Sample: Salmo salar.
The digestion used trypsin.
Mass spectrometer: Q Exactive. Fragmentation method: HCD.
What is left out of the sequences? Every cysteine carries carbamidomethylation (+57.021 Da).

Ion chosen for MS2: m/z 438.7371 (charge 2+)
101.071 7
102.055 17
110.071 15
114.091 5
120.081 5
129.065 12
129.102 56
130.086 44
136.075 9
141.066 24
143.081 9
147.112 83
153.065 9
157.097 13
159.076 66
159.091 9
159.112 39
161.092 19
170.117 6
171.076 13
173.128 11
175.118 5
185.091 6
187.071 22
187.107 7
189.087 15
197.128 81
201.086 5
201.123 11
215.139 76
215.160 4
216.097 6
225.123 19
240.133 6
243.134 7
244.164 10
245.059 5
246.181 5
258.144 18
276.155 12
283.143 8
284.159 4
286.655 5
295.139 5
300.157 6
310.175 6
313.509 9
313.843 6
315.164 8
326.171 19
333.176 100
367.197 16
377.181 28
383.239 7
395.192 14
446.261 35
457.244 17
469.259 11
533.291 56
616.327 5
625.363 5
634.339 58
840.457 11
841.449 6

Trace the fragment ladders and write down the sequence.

Precursor at m/z 438.7371 and 2+, hence neutral mass 875.460 Da.

In the y series, reading runs from the C-terminus and begins at water plus a proton (19.018):
y1 147.112: +128.094 = K
y2 276.155: +129.043 = E
y3 333.176: +57.021 = G
y4 446.261: +113.085 = L/I
y5 533.291: +87.030 = S
y6 634.339: +101.048 = T
Intact peptide (MH+) less the final y ion: 242.13 = maybe E + L/I, or K + N; order not shown

That gives (242.13 Da)TSLGEK; these steps do not settle the rest. Each L may be isoleucine.

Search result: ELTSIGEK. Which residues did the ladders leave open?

242.13 Da is EL, whose residues add up to 242.127.
Peptide mass: 875.460 Da (calculated).

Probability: 99%
Peaks accounted for: y1 at 147.112, y2 at 276.155, y3 at 333.176, y4 at 446.261, y5 at 533.291, y6 at 634.339, b2 at 243.134, y1-H2O at 129.102, y1-NH3 at 130.086, y2-H2O at 258.144, y3-H2O at 315.164, y6-H2O at 616.327, b2-H2O at 225.123, b3-H2O at 326.171, a1 at 102.055, a2 at 215.139, GE-CO internal at 159.076, TS-CO internal at 161.092, TS-H2O internal at 171.076, SI-CO internal at 173.128, GE internal at 187.071, TS internal at 189.087, SI internal at 201.123, IGE internal at 300.157